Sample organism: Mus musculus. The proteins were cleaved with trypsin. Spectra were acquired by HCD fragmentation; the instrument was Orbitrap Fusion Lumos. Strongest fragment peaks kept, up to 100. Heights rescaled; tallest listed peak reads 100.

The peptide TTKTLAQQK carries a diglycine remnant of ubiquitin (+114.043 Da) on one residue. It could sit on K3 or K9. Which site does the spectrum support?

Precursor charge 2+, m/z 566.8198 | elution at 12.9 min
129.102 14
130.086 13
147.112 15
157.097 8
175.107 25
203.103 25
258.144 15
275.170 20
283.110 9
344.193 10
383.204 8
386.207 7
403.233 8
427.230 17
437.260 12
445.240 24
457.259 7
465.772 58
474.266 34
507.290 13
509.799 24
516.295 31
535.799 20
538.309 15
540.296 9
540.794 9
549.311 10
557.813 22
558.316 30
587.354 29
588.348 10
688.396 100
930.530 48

Agreement with y(4) at 474.266, y(5) at 587.354 and y(6) at 688.396 is found for K3 but not for K9. The answer is K3, corresponding to TTK[+114.0429]TLAQQK.

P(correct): 0.99
Fragment annotation:
129.102	y(1)-H2O
130.086	y(1)-NH3
147.112	y(1)
175.107	a(2)
203.103	b(2)
258.144	y(2)-NH3
275.170	y(2)
344.193	int TK[+114.0429]
386.207	y(3)-NH3
403.233	y(3)
427.230	b(3)-H2O
445.240	b(3)
457.259	y(7)-NH3^2+
465.772	y(7)^2+
474.266	y(4)
507.290	y(8)-H2O^2+
516.295	y(8)^2+
557.813	precursor-H2O^2+
558.316	precursor-H2O^2+ iso1
587.354	y(5)
688.396	y(6)
930.530	y(7)